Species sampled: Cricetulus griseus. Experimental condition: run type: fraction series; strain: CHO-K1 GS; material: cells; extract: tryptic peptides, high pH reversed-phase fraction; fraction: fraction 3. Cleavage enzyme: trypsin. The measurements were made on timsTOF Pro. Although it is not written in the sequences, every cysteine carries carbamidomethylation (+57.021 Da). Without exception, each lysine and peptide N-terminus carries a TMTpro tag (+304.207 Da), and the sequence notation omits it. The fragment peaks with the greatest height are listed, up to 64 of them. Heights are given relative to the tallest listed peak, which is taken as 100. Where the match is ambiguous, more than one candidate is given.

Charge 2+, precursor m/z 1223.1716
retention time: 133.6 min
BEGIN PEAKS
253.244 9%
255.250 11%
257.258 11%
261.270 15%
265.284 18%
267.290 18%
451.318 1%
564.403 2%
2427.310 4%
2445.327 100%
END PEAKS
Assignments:
* 451.318 = y1 +K
* 564.403 = y2 +I
* 2445.327 = p
Candidates:
  PSYNSNTLNNDIMLIK	uncertain, 60%
Precursor neutral mass: 2444.329 Da